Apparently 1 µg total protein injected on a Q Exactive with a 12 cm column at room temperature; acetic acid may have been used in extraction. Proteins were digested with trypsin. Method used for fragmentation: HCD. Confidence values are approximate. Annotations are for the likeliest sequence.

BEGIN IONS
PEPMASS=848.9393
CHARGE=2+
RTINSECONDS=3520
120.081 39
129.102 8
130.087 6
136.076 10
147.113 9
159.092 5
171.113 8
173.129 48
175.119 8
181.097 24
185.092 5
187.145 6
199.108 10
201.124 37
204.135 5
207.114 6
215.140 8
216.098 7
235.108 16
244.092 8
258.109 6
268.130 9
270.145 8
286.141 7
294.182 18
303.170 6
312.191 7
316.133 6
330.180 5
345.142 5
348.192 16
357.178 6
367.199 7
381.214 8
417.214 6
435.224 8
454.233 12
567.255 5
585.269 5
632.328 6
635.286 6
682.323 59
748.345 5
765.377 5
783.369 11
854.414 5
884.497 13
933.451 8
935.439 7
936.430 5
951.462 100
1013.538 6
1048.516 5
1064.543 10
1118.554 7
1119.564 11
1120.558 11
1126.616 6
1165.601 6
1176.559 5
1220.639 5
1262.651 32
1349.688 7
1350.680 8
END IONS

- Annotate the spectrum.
  147.113 is y1+ +K | 204.135 is y2+ +G | 367.199 is y3+ +Y | 454.233 is y4+ +S | 585.269 is y5+ +M | 682.323 is y6+ +P | 783.369 is y7+ +T | 854.414 is y8+ +A | 951.462 is y9+ +P | 1064.543 is y10+ +L | 1165.601 is y11+ +T | 1262.651 is y12+ +P | 1349.688 is y13+ +S | 201.124 is b2+ +SI | 348.192 is b3+ +F | 435.224 is b4+ +S | 129.102 is y1-H2O+ | 130.087 is y1-NH3+ | 567.255 is y5-H2O+ | 933.451 is y9-H2O+ | 330.180 is b3-H2O+ | 417.214 is b4-H2O+ | 173.129 is a2+ | 171.113 is int(PT-CO) | 181.097 is int(PT-H2O) | 185.092 is int(SP) | 187.145 is int(TL-CO) | 199.108 is int(PT) | 207.114 is int(FS-CO) | 215.140 is int(TL) | 235.108 is int(FS) | 268.130 is int(SPT-H2O) | 270.145 is int(PAT) | 286.141 is int(SPT) | 294.182 is int(PTL-H2O) | 312.191 is int(PTL) | 316.133 is int(PMS) | 120.081 is immonium F | 136.076 is immonium Y | 1350.680 is y13+ iso1

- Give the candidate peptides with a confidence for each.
  - SIFSPTLPATPMSYGK | very strong, 99%

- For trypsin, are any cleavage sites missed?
  The peptide contains none.

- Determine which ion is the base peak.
  That's y9+ at m/z 951.462, in other words the last 9 residues (PATPMSYGK), charge 1+.

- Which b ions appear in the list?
  b2, b3 and b4.

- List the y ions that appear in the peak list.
  y1, y2, y3, y4, y5, y6, y7, y8, y9, y10, y11, y12 and y13.